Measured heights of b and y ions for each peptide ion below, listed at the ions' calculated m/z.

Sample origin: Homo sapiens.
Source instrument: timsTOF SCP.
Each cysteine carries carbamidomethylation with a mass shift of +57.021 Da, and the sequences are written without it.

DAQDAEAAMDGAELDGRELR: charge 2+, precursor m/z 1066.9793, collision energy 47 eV
288.2030 13 y2
315.1299 100 b3
417.2456 36 y3
430.1569 49 b4
501.1940 47 b5
630.2366 54 b6
630.3682 88 y5
701.2737 94 b7
772.3108 45 b8
903.3513 37 b9
1018.3782 31 b10

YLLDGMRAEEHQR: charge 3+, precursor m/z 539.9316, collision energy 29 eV
277.1547 36 b2
440.2365 25 y3
463.2336 20 y7++
525.2579 31 b9++
557.2645 43 y9++
614.7780 58 y10++
658.3086 13 b11++
671.3201 100 y11++
698.3217 19 y5
727.8621 40 y12++
769.3588 28 y6

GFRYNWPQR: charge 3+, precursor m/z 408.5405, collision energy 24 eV
303.1775 19 y2
361.1983 71 b3
400.2303 86 y3
412.6956 68 b6++
524.2616 100 b4
586.3096 19 y4
638.3045 36 b5

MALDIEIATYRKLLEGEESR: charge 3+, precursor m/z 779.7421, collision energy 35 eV
262.1510 26 y2
316.1689 97 b3
391.1936 34 y3
431.1959 24 b4
577.2576 18 y5
673.3225 14 b6
706.3002 46 y6
740.8914 34 y12++
759.9211 46 b13++
776.4099 100 y13++
819.3843 39 y7
832.9520 38 y14++
897.4733 47 y15++
954.0153 39 y16++
958.4914 15 b9
1011.5287 24 y17++
1060.5634 27 y9
1068.0708 46 y18++
1103.5894 38 y19++

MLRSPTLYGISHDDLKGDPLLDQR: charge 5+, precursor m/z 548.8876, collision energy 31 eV
266.1479 16 y4++
293.1625 48 b5++
303.1775 100 y2
343.6863 31 b6++
371.2163 23 y6++
400.2284 28 b7++
401.2329 35 b3
418.2045 71 y3
488.2650 36 b4
521.2880 50 y9++
531.2885 82 y4
577.8300 35 y10++
585.3177 14 b5
644.3726 41 y5
686.3654 32 b6
692.8570 11 y12++
741.4254 87 y6
761.3864 31 y13++
799.4495 33 b7
804.9025 53 y14++
850.4272 26 b15++
856.4523 31 y7
889.9552 25 y16++
913.4738 22 y8
914.4747 31 b16++
962.5128 13 b8
971.4869 28 y17++
1041.5687 5 y9
1384.7067 22 y12

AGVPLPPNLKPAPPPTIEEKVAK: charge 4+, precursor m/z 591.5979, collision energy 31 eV
228.1343 17 b3
317.2183 36 y3
408.7449 41 y7++
445.3133 15 y4
507.7951 25 y9++
556.3215 54 y10++
574.3559 39 y5
604.8479 100 y11++
632.3766 28 b7
703.3985 49 y6
816.4825 20 y7
915.0302 34 y17++
1014.5830 38 y9
1111.6357 21 y10
1208.6885 40 y11

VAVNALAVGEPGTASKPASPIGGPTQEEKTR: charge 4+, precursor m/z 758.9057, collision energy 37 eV
270.1812 85 b3
384.2242 63 b4
404.2616 49 y3
455.2613 81 b5
494.7565 97 y8++
533.3042 54 y4
551.7780 55 y10++
568.3453 62 b6
639.3824 35 b7
784.4073 69 y15++
790.4053 55 y6
848.4548 78 y16++
891.4531 49 y7
927.4894 28 y18++
1006.5240 62 y20++
1045.5272 100 y9
1055.0504 35 y21++
1102.5487 32 y10
1148.0824 39 y23++
1215.6328 45 y11

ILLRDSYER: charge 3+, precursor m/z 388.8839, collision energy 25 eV
304.1616 23 y2
413.1961 23 y6++
467.2249 22 y3
469.7382 100 y7++
526.2802 65 y8++
554.2569 57 y4
611.3875 17 b5
669.2839 16 y5
825.3849 3 y6

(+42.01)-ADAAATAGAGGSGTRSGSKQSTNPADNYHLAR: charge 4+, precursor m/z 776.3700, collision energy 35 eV
229.0819 29 b2
300.1190 100 b3
371.1561 45 b4
442.1932 34 b5
528.7647 15 y9++
671.2995 18 b8
743.8553 35 y13++
773.4053 36 y6
888.4323 39 y7
959.4694 5 y8
1000.4330 9 b13

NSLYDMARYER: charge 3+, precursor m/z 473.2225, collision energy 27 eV
304.1616 43 y2
315.1663 20 b3
413.2054 97 y6++
467.2249 42 y3
470.7189 87 y7++
552.2505 100 y8++
608.7926 77 y9++
652.3086 89 y10++

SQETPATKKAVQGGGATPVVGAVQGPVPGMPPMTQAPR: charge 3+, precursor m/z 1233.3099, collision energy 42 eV
446.1881 26 b4
756.3943 100 b16++
831.9264 49 y16++
897.4611 60 y8
904.9787 92 b19++
945.4899 13 y19++
954.5129 42 b20++
1068.0764 42 b23++
1182.5758 37 y11
1279.1543 49 y27++
1435.7185 42 y14

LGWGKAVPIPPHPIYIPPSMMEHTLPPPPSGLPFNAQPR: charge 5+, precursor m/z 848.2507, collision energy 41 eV
415.2194 100 y7++
471.2674 46 y4
585.3104 49 y5
613.3456 31 b6
627.3613 47 b12++
712.4141 43 b7
732.3787 35 y6
809.4669 32 b8
813.9614 61 b15++
829.4315 33 y7
913.4890 6 y17++
942.5156 16 y8